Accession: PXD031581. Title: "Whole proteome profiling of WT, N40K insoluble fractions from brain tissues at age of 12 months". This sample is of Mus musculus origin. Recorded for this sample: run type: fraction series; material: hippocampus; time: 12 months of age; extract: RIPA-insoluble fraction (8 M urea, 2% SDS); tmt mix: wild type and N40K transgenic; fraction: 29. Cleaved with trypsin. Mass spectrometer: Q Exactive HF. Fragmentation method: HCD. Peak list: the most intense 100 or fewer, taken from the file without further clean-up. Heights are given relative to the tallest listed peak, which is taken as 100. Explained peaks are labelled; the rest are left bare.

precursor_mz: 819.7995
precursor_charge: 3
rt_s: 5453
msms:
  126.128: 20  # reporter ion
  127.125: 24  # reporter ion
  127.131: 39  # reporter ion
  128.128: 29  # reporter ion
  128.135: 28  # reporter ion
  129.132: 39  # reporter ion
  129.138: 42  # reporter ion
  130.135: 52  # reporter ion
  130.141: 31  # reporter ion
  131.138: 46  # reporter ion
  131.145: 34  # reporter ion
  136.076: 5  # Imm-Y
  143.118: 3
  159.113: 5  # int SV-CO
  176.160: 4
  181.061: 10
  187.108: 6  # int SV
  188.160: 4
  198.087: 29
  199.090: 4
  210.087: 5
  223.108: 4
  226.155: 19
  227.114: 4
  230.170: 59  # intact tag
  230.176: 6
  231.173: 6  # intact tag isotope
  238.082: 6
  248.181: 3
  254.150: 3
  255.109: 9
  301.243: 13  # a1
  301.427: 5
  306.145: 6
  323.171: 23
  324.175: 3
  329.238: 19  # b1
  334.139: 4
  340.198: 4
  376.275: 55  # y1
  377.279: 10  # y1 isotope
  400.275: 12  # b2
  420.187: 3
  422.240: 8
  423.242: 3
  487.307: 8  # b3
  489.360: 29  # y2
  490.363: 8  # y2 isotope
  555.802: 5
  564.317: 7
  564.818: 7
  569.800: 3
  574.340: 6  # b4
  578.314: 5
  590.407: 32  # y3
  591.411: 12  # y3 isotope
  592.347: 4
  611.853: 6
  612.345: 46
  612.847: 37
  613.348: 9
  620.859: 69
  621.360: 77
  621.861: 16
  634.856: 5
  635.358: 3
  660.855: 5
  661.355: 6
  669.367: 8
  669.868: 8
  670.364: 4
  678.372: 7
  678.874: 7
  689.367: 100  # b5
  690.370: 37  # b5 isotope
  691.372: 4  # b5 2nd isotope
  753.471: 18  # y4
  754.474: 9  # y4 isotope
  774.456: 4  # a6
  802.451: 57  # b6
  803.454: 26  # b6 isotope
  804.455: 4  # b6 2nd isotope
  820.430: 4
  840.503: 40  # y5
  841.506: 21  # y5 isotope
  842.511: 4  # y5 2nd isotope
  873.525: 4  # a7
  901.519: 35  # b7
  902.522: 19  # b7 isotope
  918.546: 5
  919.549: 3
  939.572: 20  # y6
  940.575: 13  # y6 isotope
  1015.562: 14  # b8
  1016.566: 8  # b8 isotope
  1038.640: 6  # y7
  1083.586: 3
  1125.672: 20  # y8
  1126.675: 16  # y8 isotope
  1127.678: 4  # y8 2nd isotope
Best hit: (+229.16)-VASSDLVNM(+15.99)GISVVSYTLK(+229.16) [secure]
Formula: C103[13C]8H187N23[15N]2O34S | Calculated monoisotopic mass: 2456.3602 Da | Precursor error: +6.7 ppm | Matched intensity: 68% | Bonds covered: 16 of 18 | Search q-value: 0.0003